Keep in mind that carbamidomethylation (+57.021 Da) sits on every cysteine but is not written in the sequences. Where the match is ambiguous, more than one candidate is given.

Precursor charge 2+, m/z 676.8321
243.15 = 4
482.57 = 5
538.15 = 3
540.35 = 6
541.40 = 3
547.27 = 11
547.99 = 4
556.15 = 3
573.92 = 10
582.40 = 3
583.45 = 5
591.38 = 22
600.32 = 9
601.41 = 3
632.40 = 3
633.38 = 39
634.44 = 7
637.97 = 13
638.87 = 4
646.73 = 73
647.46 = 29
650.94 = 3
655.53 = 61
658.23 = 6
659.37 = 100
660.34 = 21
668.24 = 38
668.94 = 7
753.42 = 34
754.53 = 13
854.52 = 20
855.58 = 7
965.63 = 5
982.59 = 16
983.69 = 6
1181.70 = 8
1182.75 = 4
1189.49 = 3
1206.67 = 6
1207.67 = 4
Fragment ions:
243.15	b_2
541.40	y_5
583.45	b_5-NH3
591.38	y_11(2+)
600.32	b_5
601.41	b_5 iso1
668.24	parent-H2O(2+)
753.42	y_7
754.53	y_7 iso1
854.52	y_8
855.58	y_8 iso1
965.63	y_9-NH3
982.59	y_9
983.69	y_9 iso1
1181.70	y_11
1182.75	y_11 iso1
1206.67	b_11
1207.67	b_11 iso1
Proposed peptides:
- (carb)-QAQQTPDHSAVK	85%
- something else	15%
Precursor mass error: +1.2 ppm | Bonds covered: 7 of 11 | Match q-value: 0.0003 | From protein: Surfactin synthase subunit 2 (srfAB, Q04747) | Residues: 1505-1516 | Protein's organism: Bacillus subtilis | Neutral mass: 1351.650 Da

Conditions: Species of origin: Bacillus subtilis subsp. subtilis str. 168. Recorded for this sample: strain: 168 trp+; material: cells; extract: Lys-C digest; method: LTQ Orbitrap Elite, CID. The experiment used CID for fragmentation. The fragment scans are low resolution (about ±0.5 m/z).